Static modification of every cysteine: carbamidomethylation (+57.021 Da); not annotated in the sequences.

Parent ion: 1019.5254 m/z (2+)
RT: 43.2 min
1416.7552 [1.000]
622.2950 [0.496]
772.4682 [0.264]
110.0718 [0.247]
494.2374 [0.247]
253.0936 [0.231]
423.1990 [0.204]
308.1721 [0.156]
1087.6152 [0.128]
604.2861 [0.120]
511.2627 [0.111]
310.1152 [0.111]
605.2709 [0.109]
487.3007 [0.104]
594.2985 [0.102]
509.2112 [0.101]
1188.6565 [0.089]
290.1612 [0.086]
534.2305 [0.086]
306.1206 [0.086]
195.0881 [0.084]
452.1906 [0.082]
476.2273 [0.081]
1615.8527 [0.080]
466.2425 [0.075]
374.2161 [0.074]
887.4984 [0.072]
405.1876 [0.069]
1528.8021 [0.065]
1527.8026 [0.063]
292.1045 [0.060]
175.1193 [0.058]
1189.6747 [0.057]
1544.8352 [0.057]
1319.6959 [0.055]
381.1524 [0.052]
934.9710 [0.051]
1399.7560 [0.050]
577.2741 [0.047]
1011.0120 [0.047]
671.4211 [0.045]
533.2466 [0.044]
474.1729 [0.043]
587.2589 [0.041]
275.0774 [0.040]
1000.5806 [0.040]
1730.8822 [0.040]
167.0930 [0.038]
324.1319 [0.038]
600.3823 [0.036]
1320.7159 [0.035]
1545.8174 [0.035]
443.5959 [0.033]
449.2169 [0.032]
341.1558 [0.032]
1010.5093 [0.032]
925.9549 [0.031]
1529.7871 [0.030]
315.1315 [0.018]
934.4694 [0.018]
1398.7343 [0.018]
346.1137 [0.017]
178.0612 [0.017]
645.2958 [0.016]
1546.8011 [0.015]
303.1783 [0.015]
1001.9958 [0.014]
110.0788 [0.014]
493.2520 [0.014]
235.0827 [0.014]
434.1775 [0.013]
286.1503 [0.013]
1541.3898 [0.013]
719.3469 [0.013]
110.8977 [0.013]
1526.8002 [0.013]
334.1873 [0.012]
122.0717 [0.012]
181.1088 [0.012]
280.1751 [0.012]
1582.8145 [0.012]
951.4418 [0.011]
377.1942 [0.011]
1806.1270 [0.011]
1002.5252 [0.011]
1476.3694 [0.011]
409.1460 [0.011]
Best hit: LGHDAQPMTSLDTAILAQR
Probability: 99%
Modifications: none; Calculated mass: 2037.0313 Da; Matched intensity: 79%; Cleavages seen: 17 of 18; Protein match: Serine/threonine-protein kinase 40 (STK40, Q8N2I9); Position in protein: 413-431; Organism: Homo sapiens; Neutral mass: 2037.036 Da; Order not shown by the fragments: L1-G2
Peaks accounted for: immonium H 110.0718 | internal GH-CO 167.0930 | y1 175.1193 | internal GH 195.0881 | internal HD 253.0936 | a3 280.1751 | y2-NH3 286.1503 | b3-H2O 290.1612 | y2 303.1783 | b3 308.1721 | internal GHD 310.1152 | internal DAQ 315.1315 | internal HDA 324.1319 | y3 374.2161 | internal GHDA 381.1524 | b4-H2O 405.1876 | b4 423.1990 | internal HDAQ 452.1906 | a5 466.2425 | b9++ 476.2273 | y4 487.3007 | b5 494.2374 | a6 594.2985 | y5 600.3823 | b6-H2O 604.2861 | b6-NH3 605.2709 | b6 622.2950 | internal PMTSLD 645.2958 | y6 671.4211 | b7 719.3469 | y7 772.4682 | y8 887.4984 | y17-NH3++ 925.9549 | y17++ 934.4694 | b9 951.4418 | y9 1000.5806 | prec-H2O++ 1010.5093 | prec-NH3++ 1011.0120 | y10 1087.6152 | y11 1188.6565 | y12 1319.6959 | y13-H2O 1398.7343 | y13 1416.7552 | y14-H2O 1526.8002 | y14-NH3 1527.8026 | y14-NH3 iso1 1528.8021 | y15 1615.8527 | y16 1730.8822

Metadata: This sample is of Homo sapiens origin. The protease used was trypsin. Dissociation method: HCD.